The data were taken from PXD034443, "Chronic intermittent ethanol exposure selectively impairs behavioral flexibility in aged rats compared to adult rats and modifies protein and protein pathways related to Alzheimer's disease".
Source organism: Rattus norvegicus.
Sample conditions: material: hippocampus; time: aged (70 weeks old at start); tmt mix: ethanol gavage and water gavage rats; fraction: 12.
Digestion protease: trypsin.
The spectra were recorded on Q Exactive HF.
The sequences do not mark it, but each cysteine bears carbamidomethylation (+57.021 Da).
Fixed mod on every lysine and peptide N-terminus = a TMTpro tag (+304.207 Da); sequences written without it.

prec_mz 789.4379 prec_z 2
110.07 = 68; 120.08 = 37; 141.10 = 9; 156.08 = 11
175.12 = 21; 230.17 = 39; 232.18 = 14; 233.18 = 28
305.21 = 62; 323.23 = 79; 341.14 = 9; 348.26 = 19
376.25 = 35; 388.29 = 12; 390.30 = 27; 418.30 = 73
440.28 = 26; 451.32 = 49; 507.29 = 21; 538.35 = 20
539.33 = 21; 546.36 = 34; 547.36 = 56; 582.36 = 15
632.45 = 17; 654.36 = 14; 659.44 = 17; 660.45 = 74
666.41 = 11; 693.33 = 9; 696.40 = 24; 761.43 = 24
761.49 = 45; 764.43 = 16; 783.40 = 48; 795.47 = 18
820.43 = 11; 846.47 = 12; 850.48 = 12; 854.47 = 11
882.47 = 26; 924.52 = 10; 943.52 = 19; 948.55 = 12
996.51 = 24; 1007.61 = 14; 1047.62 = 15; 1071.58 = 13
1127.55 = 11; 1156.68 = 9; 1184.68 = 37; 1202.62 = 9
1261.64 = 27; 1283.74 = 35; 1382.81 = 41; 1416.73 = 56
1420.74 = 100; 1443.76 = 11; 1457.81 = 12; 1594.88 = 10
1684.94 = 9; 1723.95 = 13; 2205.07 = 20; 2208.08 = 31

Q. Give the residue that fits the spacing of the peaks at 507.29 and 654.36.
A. Taking the difference yields 147.07, in agreement with phenylalanine (F), residue mass 147.07.

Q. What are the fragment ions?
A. 451.32 (y1), 582.36 (y2), 696.40 (y3), 795.47 (y4), 924.52 (y5), 1071.58 (y6), 1202.62 (y7), 376.25 (b1), 507.29 (b2), 654.36 (b3), 783.40 (b4), 882.47 (b5), 996.51 (b6), 1127.55 (b7), 348.26 (a1), 854.47 (a5), 120.08 (imm F), 305.21 (tag ion)

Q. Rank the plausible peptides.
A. AMFEVNMK (very strong, 99%)

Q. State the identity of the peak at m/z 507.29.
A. m/z 507.29 represents b2, namely the first 2 residues (AM), charge 1+.